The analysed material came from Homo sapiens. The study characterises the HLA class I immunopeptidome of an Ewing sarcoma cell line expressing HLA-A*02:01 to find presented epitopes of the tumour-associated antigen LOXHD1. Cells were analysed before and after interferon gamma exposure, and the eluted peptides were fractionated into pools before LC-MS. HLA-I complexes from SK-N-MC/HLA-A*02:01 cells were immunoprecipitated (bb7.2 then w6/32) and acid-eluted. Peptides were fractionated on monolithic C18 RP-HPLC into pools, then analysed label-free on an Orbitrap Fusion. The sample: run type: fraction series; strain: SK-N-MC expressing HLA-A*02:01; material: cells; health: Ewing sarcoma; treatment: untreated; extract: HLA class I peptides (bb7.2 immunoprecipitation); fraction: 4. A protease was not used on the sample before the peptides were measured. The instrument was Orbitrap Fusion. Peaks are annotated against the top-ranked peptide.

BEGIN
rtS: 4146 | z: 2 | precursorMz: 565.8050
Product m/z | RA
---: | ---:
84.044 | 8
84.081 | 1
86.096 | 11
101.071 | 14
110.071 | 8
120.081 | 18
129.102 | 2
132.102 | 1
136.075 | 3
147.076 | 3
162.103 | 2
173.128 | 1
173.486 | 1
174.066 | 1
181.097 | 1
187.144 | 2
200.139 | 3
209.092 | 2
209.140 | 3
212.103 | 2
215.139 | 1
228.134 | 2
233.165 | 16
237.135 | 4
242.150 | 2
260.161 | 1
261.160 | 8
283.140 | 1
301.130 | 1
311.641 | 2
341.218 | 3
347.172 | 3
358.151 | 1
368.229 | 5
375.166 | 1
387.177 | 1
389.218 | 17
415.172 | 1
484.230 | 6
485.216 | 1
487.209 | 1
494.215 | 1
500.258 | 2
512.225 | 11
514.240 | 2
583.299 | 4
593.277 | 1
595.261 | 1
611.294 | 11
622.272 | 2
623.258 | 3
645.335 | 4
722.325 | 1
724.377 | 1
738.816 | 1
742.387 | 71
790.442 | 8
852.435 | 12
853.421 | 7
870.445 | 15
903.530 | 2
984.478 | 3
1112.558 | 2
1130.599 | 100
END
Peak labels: 84.044 [imm. Q-NH3], 86.096 [imm. L/I], 101.071 [imm. Q], 110.071 [imm. H], 120.081 [imm. F], 132.102 [y1], 136.075 [imm. Y], 209.140 [internal-HV-CO], 212.103 [internal-PGG], 233.165 [a2], 237.135 [internal-HV], 242.150 [internal-LQ], 261.160 [b2], 283.140 [internal-QPG], 301.130 [internal-YH], 358.151 [internal-GYH], 368.229 [y3], 375.166 [internal-PGGY], 389.218 [b3], 415.172 [internal-GGYH], 500.258 [b9 2+], 512.225 [internal-PGGYH], 611.294 [internal-PGGYHV], 645.335 [y6], 742.387 [y7], 853.421 [y8-NH3], 870.445 [y8], 1130.599 [precursor]
Peptide candidates:
* FLQPGGYHVL, 0.99
PTMs: none
Matched intensity: 80%
Bonds covered: 5 of 9
Taxon: Homo sapiens
Residues the ladder does not order: F1-L2, G5-Y7, H8-V9